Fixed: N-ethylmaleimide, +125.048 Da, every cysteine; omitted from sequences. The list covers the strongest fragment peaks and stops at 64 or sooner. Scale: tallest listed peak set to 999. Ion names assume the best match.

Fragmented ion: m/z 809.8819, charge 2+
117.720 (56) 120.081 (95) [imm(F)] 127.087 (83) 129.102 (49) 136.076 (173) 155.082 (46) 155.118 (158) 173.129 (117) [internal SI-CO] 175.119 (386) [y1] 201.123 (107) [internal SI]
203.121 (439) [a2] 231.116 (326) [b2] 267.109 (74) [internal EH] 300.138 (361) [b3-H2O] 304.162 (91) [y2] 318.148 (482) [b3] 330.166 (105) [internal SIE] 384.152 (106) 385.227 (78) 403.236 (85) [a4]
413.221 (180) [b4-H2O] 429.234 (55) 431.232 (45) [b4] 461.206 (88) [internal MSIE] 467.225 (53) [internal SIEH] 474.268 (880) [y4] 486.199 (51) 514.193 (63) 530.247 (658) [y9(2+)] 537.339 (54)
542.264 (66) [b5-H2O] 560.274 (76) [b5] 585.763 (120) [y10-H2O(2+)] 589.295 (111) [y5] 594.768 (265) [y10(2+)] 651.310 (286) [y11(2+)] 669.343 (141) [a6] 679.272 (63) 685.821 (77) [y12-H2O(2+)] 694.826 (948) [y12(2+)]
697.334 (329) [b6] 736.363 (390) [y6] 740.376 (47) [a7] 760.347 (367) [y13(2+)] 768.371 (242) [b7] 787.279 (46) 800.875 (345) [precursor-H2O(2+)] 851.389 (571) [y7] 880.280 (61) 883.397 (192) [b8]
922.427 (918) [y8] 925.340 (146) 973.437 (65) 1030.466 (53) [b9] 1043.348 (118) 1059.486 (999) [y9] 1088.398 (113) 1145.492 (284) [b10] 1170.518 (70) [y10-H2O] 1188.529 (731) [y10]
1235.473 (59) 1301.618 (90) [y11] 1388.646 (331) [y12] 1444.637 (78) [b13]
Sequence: VMSIEHADFDGIER
Conf.: 99%
Lower-ranked matches: none in contention
Modified residues: none; Elemental formula: C69H107N19O24S; Calculated mass: 1617.7457 Da; Mass error: +2.2 ppm; Share of listed intensity explained: 89%; Bond coverage: 12 of 13; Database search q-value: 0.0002; Source protein: T-complex protein 1 subunit beta (CCT2, Q9W392); Location: 309-322; Protein's organism: Drosophila melanogaster; Order taken from the database: G11-I12

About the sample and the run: The sample under study is from Drosophila melanogaster. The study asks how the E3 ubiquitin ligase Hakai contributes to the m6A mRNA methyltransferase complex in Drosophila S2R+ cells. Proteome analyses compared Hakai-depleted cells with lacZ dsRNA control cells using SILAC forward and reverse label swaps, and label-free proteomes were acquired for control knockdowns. Experimental condition: strain: S2R+; material: cells; silac mix: Hakai knockdown (heavy) vs lacZ control knockdown (light), forward. The digesting enzyme was trypsin. Precursors were fragmented using HCD; instrument: Q Exactive Plus.